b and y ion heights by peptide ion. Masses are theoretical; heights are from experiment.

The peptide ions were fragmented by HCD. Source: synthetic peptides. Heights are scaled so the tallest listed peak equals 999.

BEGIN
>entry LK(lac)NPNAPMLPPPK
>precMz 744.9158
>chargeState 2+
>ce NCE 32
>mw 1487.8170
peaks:
147.113:381 = y1
314.207:596 = b2
341.218:219 = y3
390.228:62 = y7^2
425.746:34 = y8^2
428.250:348 = b3
438.271:999 = y4
525.303:46 = b4
526.284:24 = b9^2
531.294:306 = y10^2
551.355:37 = y5
588.316:78 = y11^2
623.337:107 = b11^2
639.346:17 = b5
682.396:15 = y6
688.374:41 = y12^2
710.383:145 = b6
779.448:321 = y7
850.486:63 = y8
938.476:67 = b8
964.528:149 = y9
1051.560:84 = b9
1061.581:373 = y10
1175.624:123 = y11
1245.666:186 = b11
END

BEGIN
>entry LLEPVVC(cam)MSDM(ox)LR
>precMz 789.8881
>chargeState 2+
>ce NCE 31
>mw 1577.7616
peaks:
175.119:979 = y1
227.175:999 = b2
288.203:129 = y2
356.218:265 = b3
435.238:55 = y3
453.271:14 = b4
552.339:29 = b5
637.297:551 = y5
651.408:10 = b6
676.804:58 = y11^2
768.338:392 = y6
811.438:11 = b7
1027.437:21 = y8
1404.657:10 = b12
END

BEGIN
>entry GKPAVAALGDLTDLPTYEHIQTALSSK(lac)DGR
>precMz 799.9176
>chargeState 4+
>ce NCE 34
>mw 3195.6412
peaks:
175.119:130 = y1
186.124:157 = b2
232.140:246 = y2
298.182:15 = b7^2
347.167:36 = y3
354.214:13 = b4
440.748:39 = b10^2
453.282:101 = b5
503.762:16 = y9^2
524.319:92 = b6
547.283:60 = y4
595.356:107 = b7
605.327:21 = b13^2
625.646:24 = y16^3
634.315:98 = y5
692.863:108 = y12^2
708.440:95 = b8
721.348:329 = y6
757.384:68 = y13^2
765.462:32 = b9
834.432:221 = y7
838.916:96 = y14^2
880.489:268 = b10
889.439:98 = y15^2
905.469:161 = y8
937.966:999 = y16^2
993.573:105 = b11
994.508:84 = y17^2
1006.516:320 = y9
1052.021:122 = y18^2
1102.545:114 = y19^2
1134.575:466 = y10
1209.647:195 = b13
1247.659:227 = y11
1322.731:59 = b14
1384.718:178 = y12
1513.760:67 = y13
1676.824:32 = y14
END

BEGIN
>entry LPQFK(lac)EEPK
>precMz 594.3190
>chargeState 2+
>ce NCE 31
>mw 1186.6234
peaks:
147.113:173 = y1
211.144:109 = b2
244.166:318 = y2
339.203:37 = b3
351.687:4 = y5^2
373.208:59 = y3
486.271:16 = b4
489.251:61 = y7^2
502.251:52 = y4
537.777:999 = y8^2
686.387:24 = b5
702.367:116 = y5
815.430:24 = b6
849.435:229 = y6
944.472:52 = b7
977.494:151 = y7
1074.547:78 = y8
END

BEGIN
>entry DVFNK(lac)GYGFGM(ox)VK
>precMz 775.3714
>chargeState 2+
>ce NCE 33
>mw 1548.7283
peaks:
147.113:801 = y1
215.103:597 = b2
246.181:145 = y2
393.217:170 = y3
450.238:285 = y4
476.214:144 = b4
597.307:151 = y5
654.328:752 = y6
668.324:303 = y11^2
817.391:344 = y7
874.413:999 = y8
1074.529:274 = y9
END

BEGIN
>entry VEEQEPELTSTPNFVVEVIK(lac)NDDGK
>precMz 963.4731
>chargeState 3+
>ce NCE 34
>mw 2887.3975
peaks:
147.113:77 = y1
204.134:245 = y2
229.118:594 = b2
319.161:213 = y3
358.161:143 = b3
431.219:40 = y7^2
434.188:250 = y4
480.753:17 = y8^2
486.219:203 = b4
548.231:750 = y5
615.262:529 = b5
712.315:31 = b6
748.347:999 = y6
823.425:45 = y14^2
841.357:119 = b7
861.431:798 = y7
873.949:17 = y15^2
954.441:276 = b8
960.500:543 = y8
1055.489:131 = b9
1089.542:683 = y9
1142.521:46 = b10
1188.611:861 = y10
1243.569:103 = b11
1287.679:229 = y11
1434.747:79 = y12
1454.665:55 = b13
1548.790:24 = y13
1601.733:29 = b14
1645.843:170 = y14
1746.891:16 = y15
END